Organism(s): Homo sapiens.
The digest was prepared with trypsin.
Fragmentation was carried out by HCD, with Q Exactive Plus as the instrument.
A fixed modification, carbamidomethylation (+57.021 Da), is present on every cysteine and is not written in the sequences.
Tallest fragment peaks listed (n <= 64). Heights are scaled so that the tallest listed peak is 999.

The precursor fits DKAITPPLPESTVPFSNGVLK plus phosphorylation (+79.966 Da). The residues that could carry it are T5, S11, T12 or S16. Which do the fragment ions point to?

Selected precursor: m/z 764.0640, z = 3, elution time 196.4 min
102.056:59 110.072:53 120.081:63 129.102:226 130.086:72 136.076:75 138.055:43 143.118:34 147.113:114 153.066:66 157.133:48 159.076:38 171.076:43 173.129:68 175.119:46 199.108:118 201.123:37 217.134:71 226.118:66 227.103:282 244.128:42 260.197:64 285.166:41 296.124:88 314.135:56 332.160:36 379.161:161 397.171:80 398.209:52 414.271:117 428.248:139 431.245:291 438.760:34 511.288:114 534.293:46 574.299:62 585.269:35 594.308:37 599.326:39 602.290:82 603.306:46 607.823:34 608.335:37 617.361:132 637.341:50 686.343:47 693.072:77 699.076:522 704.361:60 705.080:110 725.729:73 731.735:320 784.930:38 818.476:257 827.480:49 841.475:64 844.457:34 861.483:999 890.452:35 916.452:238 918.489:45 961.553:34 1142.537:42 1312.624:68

What is seen for b8 at 916.452 and b10 at 1142.537 fits T5 and does not fit S11. b8 at 916.452 and b10 at 1142.537 can be matched with the modification on T5, but not with it on T12. With the modification on T5 there is a fit to y8^2+ at 431.245, y8 at 861.483 and b8 at 916.452; with it on S16 there is not. With the modification at T5, the peptide reads DKAIT[+79.9663]PPLPESTVPFSNGVLK.

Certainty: 99%
What each peak is:
| m/z | ion |
|---|---|
| 102.056 | immonium E |
| 120.081 | immonium F |
| 129.102 | y1-H2O |
| 130.086 | y1-NH3 |
| 147.113 | y1 |
| 173.129 | internal TV-CO |
| 201.123 | internal TV |
| 226.118 | b2-H2O |
| 227.103 | b2-NH3 |
| 244.128 | b2 |
| 260.197 | y2 |
| 296.124 | internal PES-H2O |
| 314.135 | internal PES |
| 332.160 | internal PFS |
| 428.248 | b4 |
| 431.245 | y8^2+ |
| 511.288 | b5-H3PO4 |
| 534.293 | internal PPLPE |
| 602.290 | internal PFSNGV |
| 608.335 | b6-H3PO4 |
| 617.361 | y6 |
| 818.476 | b8-H3PO4 |
| 844.457 | y8-NH3 |
| 861.483 | y8 |
| 916.452 | b8 |
| 1142.537 | b10 |
| 1312.624 | b12-H2O |